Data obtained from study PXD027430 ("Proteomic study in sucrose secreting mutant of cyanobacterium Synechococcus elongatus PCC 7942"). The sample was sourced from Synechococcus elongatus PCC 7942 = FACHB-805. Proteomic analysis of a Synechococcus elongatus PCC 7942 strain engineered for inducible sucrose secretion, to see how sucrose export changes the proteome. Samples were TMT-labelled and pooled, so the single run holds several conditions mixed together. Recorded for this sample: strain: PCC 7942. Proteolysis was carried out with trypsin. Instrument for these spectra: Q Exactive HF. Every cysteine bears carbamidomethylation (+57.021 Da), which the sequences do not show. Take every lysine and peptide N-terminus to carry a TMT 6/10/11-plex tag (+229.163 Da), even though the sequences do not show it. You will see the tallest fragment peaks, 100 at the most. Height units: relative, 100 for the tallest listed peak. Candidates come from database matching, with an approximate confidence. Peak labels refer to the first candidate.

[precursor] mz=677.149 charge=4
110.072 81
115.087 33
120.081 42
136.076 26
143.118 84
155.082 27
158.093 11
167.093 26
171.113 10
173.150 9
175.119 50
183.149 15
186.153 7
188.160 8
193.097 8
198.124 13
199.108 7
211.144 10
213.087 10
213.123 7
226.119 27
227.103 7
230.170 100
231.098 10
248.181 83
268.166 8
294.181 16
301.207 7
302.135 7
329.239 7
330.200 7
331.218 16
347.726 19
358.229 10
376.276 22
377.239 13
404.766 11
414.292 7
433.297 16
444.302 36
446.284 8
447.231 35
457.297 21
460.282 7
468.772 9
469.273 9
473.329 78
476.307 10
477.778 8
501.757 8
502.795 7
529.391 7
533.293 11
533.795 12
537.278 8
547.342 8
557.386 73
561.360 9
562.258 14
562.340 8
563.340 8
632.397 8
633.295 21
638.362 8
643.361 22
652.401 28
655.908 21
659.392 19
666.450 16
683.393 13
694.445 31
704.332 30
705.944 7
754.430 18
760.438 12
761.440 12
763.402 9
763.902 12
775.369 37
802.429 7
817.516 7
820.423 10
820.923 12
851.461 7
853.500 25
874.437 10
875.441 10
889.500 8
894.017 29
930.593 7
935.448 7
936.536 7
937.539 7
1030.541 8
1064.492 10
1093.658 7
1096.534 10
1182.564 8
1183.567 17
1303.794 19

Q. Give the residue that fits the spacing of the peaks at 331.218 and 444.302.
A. Observed 113.084, residue mass 113.084, matched to leucine or isoleucine (L/I).

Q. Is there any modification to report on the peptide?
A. No modification to report.

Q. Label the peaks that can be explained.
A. 110.072 = imm(H), 136.076 = imm(Y), 158.093 = y1-NH3, 175.119 = y1, 230.170 = cleaved tag, 268.166 = int PGI, 331.218 = b1, 347.726 = b4++, 444.302 = b2, 460.282 = b6++, 529.391 = a3, 557.386 = b3, 652.401 = y9++, 666.450 = a4, 694.445 = b4, 760.438 = y11++, 817.516 = y5, 894.017 = y14++, 930.593 = y6, 936.536 = b15-NH3++, 1093.658 = y7, 1303.794 = y9

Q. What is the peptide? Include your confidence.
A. TILHPQPGISEPLYLGEVKR, probability 0.99

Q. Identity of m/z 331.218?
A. For m/z 331.218, the assignment is b1: the first residue (T), charge 1+.

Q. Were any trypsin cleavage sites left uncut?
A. Missed after K19; count 1.